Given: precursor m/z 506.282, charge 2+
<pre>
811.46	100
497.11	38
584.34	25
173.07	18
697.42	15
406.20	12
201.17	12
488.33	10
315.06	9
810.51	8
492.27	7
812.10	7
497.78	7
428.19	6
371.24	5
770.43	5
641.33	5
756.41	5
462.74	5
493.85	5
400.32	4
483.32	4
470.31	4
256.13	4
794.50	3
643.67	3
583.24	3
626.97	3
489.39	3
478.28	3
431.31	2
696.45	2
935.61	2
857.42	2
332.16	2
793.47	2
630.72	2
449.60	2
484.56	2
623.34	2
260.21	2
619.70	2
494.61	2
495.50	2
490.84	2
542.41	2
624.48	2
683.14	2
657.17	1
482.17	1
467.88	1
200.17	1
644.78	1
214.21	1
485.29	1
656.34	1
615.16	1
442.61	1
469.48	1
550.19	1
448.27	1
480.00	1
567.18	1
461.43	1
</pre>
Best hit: SININVDTK(+8.01) (near certain)
Molecular formula: C36[13C]6H74N10[15N]2O16; Monoisotopic mass: 1010.5488 Da; Bond coverage: 8 of 8; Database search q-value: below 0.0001; Protein's organism: Staphylococcus aureus; Order not fixed by the main ion series: none
Identified fragments:
173.07 → a2
201.17 → b2
256.13 → y2
315.06 → b3
371.24 → y3
400.32 → a4
406.20 → y7++
428.19 → b4
462.74 → y8++
470.31 → y4
497.11 → parent-H2O++
584.34 → y5
641.33 → b6
697.42 → y6
756.41 → b7
794.50 → y7-NH3
811.46 → y7
857.42 → b8

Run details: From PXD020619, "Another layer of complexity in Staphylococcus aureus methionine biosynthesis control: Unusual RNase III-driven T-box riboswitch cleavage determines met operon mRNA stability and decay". The sample is from Staphylococcus aureus subsp. aureus str. Newman. Glass-bead lysis, TCEP reduction, iodoacetamide alkylation, tryptic in-solution digest, C18 ZipTip desalting; nanoLC (20 cm C18, 180 min acetonitrile gradient) on Orbitrap Elite/Velos Pro, full scan at 60,000 resolution, top-20 CID MS/MS in ion trap. The digesting enzyme was trypsin. The fragmentation method was CID. Fragment tolerance: 0.5 m/z.